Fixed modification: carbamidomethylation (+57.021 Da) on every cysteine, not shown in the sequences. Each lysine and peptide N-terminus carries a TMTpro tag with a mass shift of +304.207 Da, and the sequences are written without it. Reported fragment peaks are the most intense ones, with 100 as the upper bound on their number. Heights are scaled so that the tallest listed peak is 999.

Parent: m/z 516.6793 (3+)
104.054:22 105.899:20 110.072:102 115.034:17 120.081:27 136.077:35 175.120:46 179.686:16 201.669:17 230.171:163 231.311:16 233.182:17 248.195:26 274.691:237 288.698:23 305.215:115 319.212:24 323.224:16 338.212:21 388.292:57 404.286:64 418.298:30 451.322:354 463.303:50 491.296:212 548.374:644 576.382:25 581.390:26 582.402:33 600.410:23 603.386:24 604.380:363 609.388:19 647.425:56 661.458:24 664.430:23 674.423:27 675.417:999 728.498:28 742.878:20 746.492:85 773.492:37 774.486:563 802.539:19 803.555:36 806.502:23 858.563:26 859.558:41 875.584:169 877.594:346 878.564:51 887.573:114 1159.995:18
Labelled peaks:
- 451.322: y_1 +K
- 548.374: y_2 +P
- 274.691: y_2++
- 661.458: y_3 +L
- 491.296: b_1 +W
- 604.380: b_2 +L
- 675.417: b_3 +A
- 774.486: b_4 +V
- 887.573: b_5 +L
- 463.303: a_1
- 576.382: a_2
- 647.425: a_3
- 746.492: a_4
- 305.215: tag ion
Putative peptide: WLAVLLPK
Conf.: high
Elemental formula: C64[13C]14H128N12[15N]4O15
Bond coverage: 7 of 7

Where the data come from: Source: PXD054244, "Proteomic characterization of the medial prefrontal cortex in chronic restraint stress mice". Sample from Mus musculus. Sample conditions: material: medial prefrontal cortex. The digesting enzyme was trypsin. Instrument of acquisition: Orbitrap Fusion Lumos.